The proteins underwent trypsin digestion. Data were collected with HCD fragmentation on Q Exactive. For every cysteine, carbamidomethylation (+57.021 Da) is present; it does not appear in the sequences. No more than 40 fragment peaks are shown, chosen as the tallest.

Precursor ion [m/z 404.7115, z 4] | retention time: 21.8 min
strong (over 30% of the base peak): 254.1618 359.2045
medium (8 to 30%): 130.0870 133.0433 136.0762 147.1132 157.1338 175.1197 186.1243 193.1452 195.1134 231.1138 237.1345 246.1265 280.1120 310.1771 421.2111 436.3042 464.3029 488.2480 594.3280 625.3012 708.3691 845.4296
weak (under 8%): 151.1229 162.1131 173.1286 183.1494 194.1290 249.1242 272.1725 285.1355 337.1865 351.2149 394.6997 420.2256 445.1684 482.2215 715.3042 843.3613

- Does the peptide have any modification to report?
  No, nothing to report.

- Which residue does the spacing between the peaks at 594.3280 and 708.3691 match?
  Here the gap is 114.0411, a match for asparagine (N) with its residue mass of 114.0429.

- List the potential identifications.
  RPPLCFHNGVQYK (99%)

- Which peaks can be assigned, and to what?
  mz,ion
147.11,y1+
310.18,y2+
594.33,y5+
708.37,y6+
845.43,y7+
254.16,b2+
351.21,b3+
464.30,b4+
130.09,y1-NH3+
420.23,y3-H2O+
421.21,y3-NH3+
237.13,b2-NH3+
436.30,a4+
195.11,int(PP)
285.14,int(FH)
445.17,int(CFH)
133.04,immonium C(cam)
136.08,immonium Y

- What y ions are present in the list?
  y1, y2, y5, y6 and y7.